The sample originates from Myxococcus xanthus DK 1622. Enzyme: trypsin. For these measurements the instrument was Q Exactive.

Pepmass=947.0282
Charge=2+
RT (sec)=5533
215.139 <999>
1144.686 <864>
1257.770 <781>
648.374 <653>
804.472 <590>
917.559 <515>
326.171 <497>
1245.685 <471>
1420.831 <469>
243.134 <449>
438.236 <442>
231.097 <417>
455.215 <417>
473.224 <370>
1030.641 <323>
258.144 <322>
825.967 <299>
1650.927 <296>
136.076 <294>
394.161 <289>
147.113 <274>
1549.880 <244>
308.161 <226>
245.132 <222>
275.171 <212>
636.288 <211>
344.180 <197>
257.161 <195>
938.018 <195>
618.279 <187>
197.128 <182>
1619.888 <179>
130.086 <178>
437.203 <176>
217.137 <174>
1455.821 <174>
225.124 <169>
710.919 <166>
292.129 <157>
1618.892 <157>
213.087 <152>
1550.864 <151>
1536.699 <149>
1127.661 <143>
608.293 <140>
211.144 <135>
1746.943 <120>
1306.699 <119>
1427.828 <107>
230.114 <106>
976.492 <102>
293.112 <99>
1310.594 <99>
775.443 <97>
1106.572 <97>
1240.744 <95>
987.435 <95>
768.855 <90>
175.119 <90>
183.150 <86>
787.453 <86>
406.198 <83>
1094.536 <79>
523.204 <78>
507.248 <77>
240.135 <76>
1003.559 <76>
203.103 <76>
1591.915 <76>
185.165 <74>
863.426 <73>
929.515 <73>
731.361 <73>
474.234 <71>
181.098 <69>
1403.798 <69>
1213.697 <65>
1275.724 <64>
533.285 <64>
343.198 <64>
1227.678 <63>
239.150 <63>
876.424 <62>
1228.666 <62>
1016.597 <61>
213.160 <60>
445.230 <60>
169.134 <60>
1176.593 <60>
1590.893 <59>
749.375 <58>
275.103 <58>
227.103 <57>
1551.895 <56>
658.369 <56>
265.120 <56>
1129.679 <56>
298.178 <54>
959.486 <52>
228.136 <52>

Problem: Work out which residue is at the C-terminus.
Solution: The residue is lysine (K).

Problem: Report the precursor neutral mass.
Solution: The expression (m/z − 1.00728) × 2 evaluates to 1892.042 Da.

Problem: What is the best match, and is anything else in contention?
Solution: EITEYLNLLRPIYQK (confidence 99%)

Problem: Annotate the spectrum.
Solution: y1 +K at 147.113; y2 +Q at 275.171; y3 +Y at 438.236; y5 +PI at 648.374; y6 +R at 804.472; y7 +L at 917.559; y8 +L at 1030.641; y9 +N at 1144.686; y10 +L at 1257.770; y11 +Y at 1420.831; y11++ at 710.919; y12 +E at 1549.880; y12++ at 775.443; y13 +T at 1650.927; y13++ at 825.967; b2 +EI at 243.134; b3 +T at 344.180; b4 +E at 473.224; b5 +Y at 636.288; b6 +L at 749.375; b8 +NL at 976.492; b10 +LR at 1245.685; b12 +PI at 1455.821; b13 +Y at 1618.892; b14 +Q at 1746.943; y1-NH3 at 130.086; y2-H2O at 257.161; y2-NH3 at 258.144; y6-NH3 at 787.453; y9-NH3 at 1127.661; y10-NH3 at 1240.744; y11-NH3 at 1403.798; b2-H2O at 225.124; b3-H2O at 326.171; b4-H2O at 455.215; b5-H2O at 618.279; b6-H2O at 731.361; b10-H2O at 1227.678; b10-NH3 at 1228.666; a2 at 215.139; a4 at 445.230; a5 at 608.293; a12 at 1427.828; a13 at 1590.893; precursor-H2O++ at 938.018; int PI-CO at 183.150; int TE-CO at 203.103; int PI at 211.144; int TE-H2O at 213.087; int LN at 228.136; int TE at 231.097; int EY-CO at 265.120; int EY-H2O at 275.103; int YQ at 292.129; int EY at 293.112; int TEY at 394.161; int EYL at 406.198; int ITEY at 507.248; immonium Y at 136.076; b13 13C at 1619.888
Likely also present: LMLPESEFAEVDATWR, charge 2, m/z 947.45; its peaks: y1 at 175.119; b2 at 245.132; y4 at 533.285; y7 at 876.424; y11 at 1310.594; y13 at 1536.699